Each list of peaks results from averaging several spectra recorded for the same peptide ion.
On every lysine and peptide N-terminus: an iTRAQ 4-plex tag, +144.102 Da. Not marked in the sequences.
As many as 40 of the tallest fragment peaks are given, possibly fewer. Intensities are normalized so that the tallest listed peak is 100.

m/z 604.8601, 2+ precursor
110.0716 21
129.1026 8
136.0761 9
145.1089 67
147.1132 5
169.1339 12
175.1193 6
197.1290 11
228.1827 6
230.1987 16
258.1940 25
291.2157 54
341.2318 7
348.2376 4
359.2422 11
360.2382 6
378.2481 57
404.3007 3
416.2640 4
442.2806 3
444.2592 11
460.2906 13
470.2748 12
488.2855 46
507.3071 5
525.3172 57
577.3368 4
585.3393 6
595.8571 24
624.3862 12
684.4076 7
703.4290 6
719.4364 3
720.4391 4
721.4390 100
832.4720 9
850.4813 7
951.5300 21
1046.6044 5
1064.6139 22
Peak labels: 291.2157 -> y1 +K; 378.2481 -> y2 +S; 525.3172 -> y3 +F; 624.3862 -> y4 +V; 721.4390 -> y5 +P; 850.4813 -> y6 +E; 951.5300 -> y7 +T; 258.1940 -> b1 +L; 359.2422 -> b2 +T; 488.2855 -> b3 +E; 585.3393 -> b4 +P; 684.4076 -> b5 +V; 360.2382 -> y2-H2O; 507.3071 -> y3-H2O; 703.4290 -> y5-H2O; 832.4720 -> y6-H2O; 341.2318 -> b2-H2O; 470.2748 -> b3-H2O; 230.1987 -> a1; 460.2906 -> a3; 595.8571 -> p-H2O^2; 169.1339 -> internal PV-CO; 197.1290 -> internal PV; 145.1089 -> cleaved tag
Best hit: LTEPVFSK
Confidence in the match: confident
Intensity explained: 83%; Backbone bonds with an ion: 7 of 7; Order taken from the database: none

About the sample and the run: Derived from Plasmodium falciparum. Ions fragmented via HCD.